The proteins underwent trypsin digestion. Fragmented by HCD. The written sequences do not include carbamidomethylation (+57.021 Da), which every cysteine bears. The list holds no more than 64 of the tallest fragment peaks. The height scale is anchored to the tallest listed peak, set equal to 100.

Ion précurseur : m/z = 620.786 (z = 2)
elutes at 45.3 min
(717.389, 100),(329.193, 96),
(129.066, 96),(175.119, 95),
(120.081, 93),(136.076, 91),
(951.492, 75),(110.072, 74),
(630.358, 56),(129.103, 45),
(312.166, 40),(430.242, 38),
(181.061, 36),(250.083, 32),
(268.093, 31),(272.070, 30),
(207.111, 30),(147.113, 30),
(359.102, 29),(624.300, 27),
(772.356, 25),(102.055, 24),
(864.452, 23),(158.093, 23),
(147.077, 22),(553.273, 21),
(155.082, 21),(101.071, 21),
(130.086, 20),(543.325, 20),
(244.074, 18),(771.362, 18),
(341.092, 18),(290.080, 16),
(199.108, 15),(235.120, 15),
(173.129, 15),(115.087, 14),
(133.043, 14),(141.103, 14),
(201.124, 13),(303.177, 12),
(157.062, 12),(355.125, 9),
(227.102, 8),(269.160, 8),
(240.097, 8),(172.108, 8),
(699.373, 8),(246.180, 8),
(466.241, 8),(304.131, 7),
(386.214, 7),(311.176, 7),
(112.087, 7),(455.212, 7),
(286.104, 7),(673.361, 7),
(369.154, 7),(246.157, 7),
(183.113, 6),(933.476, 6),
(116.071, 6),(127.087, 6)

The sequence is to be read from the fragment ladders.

At charge 2+, a precursor m/z of 620.786 gives a neutral mass of 1239.557 Da.

y ladder, starting at 19.018 for water plus a proton, read from the C-terminus:
y1 175.119: +156.101 = R
y3 329.193: +154.074 = a gap that could be G + P
y4 430.242: +101.049 = T
y5 543.325: +113.083 = L/I
y6 630.358: +87.033 = S
y7 717.389: +87.031 = S
y8 864.452: +147.063 = F
y9 951.492: +87.040 = S
End of the y ladder to MH+: 289.07 = a gap that could be C(+57.02) + E

What the steps support is [289.07 Da]SFSSLT[154.074 Da]R; they leave the rest open. I and L are not distinguished.

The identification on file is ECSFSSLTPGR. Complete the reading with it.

- EC[Carbamidomethyl]: calculated 289.073, observed 289.07
- PG: calculated 154.074, observed 154.074
Peptide mass: 1239.555 Da (calculated).

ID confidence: very high
Peaks accounted for:
175.119 → y1
329.193 → y3
430.242 → y4
543.325 → y5
630.358 → y6
717.389 → y7
864.452 → y8
951.492 → y9
290.080 → b2
158.093 → y1-NH3
312.166 → y3-NH3
699.373 → y7-H2O
933.476 → y9-H2O
272.070 → b2-H2O
359.102 → b3-H2O
102.055 → a1
127.087 → internal PG-CO
155.082 → internal PG
173.129 → internal SL-CO
183.113 → internal SL-H2O
199.108 → internal TP
201.124 → internal SL
112.087 → R-NH3 immonium
120.081 → F immonium
133.043 → C(cam) immonium